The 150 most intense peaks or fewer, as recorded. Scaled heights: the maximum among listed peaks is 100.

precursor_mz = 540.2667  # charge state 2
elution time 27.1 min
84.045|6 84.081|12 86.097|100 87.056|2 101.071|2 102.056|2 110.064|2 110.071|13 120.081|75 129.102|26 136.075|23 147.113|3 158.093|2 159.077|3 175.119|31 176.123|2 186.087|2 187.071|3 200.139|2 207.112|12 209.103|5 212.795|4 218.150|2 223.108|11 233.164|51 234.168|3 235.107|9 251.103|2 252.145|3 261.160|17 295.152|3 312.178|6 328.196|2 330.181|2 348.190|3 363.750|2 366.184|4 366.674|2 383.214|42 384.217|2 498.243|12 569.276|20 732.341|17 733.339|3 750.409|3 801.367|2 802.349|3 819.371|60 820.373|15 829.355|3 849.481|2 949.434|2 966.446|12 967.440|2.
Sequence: IFSYADAHR
Confidence in the match: 0.99
PTMs: none
Formula: C49H70N14O14
Precursor mass error: -0.7 ppm
Explained intensity: 88%
Bonds covered: 8 of 8
Order not fixed by the main ion series: none
Annotated peaks: L/I immonium at 86.097; H immonium at 110.071; F immonium at 120.081; Y immonium at 136.075; y1-NH3 at 158.093; int. AD-CO at 159.077; y1 at 175.119; y1 M+1 at 176.123; int. AD at 187.071; int. FS-CO at 207.112; int. AH at 209.103; int. SY-CO at 223.108; a2 at 233.164; a2 M+1 at 234.168; int. FS at 235.107; int. SY at 251.103; b2 at 261.160; y2-NH3 at 295.152; y2 at 312.178; b3-H2O at 330.181; b3 at 348.190; y3-NH3 at 366.184; y6++ at 366.674; y3 at 383.214; y3 M+1 at 384.217; y4 at 498.243; y5 at 569.276; y6 at 732.341; y6 M+1 at 733.339; y7-H2O at 801.367; y7-NH3 at 802.349; y7 at 819.371; y7 M+1 at 820.373; y8 at 966.446; y8 M+1 at 967.440

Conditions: This one is from Hyphomicrobium sp. MC8b. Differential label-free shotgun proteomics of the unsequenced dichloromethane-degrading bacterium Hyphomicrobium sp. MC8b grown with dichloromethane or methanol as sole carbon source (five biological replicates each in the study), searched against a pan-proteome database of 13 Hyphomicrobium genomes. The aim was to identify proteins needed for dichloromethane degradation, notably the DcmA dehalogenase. The sample: strain: MC8b; material: cells; medium: mineral minimal medium; time: exponential phase; genome: PRJEB40967. The protease here was trypsin. Recorded on Q Exactive HF.